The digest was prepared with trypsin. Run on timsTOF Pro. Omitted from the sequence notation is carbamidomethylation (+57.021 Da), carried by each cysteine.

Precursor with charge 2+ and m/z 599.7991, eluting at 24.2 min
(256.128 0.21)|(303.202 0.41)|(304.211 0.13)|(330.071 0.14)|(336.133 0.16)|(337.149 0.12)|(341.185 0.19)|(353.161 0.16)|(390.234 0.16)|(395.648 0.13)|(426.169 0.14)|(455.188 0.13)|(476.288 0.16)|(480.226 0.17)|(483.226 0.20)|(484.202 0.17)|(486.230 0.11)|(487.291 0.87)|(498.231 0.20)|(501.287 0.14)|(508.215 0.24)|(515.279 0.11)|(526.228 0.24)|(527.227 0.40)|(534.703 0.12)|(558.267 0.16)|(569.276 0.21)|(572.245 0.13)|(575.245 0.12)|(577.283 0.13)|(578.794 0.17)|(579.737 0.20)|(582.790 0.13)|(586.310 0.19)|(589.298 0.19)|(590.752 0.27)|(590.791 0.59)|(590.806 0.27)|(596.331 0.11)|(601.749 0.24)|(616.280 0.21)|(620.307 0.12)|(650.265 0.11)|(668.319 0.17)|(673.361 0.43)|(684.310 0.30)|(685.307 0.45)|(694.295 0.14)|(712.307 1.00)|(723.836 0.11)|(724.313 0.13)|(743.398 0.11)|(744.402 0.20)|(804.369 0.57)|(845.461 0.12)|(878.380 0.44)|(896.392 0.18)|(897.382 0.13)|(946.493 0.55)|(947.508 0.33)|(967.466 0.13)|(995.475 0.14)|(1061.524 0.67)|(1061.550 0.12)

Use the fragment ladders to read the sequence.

The precursor's neutral mass is 1197.584 Da, given m/z 599.7991 and charge 2+.

y series read C-terminus first; origin at water plus a proton (19.018):
y? 303.202: +284.184 = a gap (could be K + R, in either order)
y? 390.234: +87.032 = S
y? 487.291: +97.057 = P
y? 673.361: +186.070 = W
y? 744.402: +71.041 = A
y? 845.461: +101.059 = T
y? 946.493: +101.032 = T
y? 1061.524: +115.031 = D
From the last y ion to the whole peptide (MH+): 137.07 = H

Reading from the N-terminal end, the b series starts at a proton (1.007):
b? 455.188: +454.181 = a gap (residues unknown)
b? 526.228: +71.040 = A
b? 712.307: +186.079 = W
b? 896.392: +184.085 = a gap (could be P + S, in either order)
b? 995.475: +99.083 = V
From the last b ion up to MH+ less water: 185.11 = a gap (could be G + K, in either order)

Together the steps give HDTTAWPSV[gap 185.11], with each open stretch written as its mass.

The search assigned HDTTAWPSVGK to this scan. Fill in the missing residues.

185.11 = GK (calculated 185.116)
Total: 1197.578 Da calculated, 1197.584 Da from the precursor.

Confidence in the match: near certain, 99%
Fragment annotation:
303.202  y3+
390.234  y4+
487.291  y5+
673.361  y6+
744.402  y7+
845.461  y8+
946.493  y9+
1061.524  y10+
455.188  b4+
526.228  b5+
712.307  b6+
896.392  b8+
995.475  b9+
498.231  b9++
336.133  b3-H2O+
508.215  b5-H2O+
694.295  b6-H2O+
878.380  b8-H2O+
684.310  a6+
967.466  a9+
590.791  precursor-H2O++